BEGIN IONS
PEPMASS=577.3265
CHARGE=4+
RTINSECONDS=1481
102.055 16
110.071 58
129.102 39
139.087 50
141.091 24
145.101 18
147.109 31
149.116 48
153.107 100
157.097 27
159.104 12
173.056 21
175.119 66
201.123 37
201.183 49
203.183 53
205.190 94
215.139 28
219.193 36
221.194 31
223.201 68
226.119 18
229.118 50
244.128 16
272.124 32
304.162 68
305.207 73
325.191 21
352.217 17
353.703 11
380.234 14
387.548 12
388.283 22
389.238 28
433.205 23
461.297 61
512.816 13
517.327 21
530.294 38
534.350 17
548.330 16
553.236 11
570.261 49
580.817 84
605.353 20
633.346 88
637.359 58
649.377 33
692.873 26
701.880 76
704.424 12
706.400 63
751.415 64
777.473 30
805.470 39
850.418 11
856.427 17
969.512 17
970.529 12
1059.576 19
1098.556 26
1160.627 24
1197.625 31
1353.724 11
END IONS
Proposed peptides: {"TK(+304.21)DGVVEITGK(+304.21)HEER": "99%"}
Precursor error: -3.6 ppm | Intensity explained: 43% | Backbone bonds with an ion: 12 of 14 | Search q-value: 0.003 | Neutral mass: 2305.277 Da | Stretches of unproven order: T1-K2, G10-K11
Labelled peaks: 102.06 is imm. E | 110.07 is imm. H | 175.12 is y1 | 272.12 is internal-DGV | 304.16 is y2 | 325.19 is b3^2+ | 353.70 is b4^2+ | 387.55 is y7^3+ | 433.21 is y3 | 517.33 is b2-NH3 | 530.29 is y6^2+ | 534.35 is b2 | 553.24 is y4-NH3 | 570.26 is y4 | 580.82 is y7^2+ | 605.35 is internal-K(+304.21)DG | 637.36 is y8^2+ | 649.38 is b3 | 692.87 is y9-H2O^2+ | 701.88 is y9^2+ | 704.42 is internal-K(+304.21)DGV | 706.40 is b4 | 751.42 is y10^2+ | 777.47 is a5 | 805.47 is b5 | 1059.58 is y6 | 1160.63 is y7

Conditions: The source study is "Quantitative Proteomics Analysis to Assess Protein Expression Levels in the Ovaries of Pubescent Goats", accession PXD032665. The material is from Capra hircus. Sample details: strain: Anhui white goat; material: ovary; itraq mix: prepubertal and pubertal ovaries. Digestion: trypsin. Instrument: Q Exactive HF.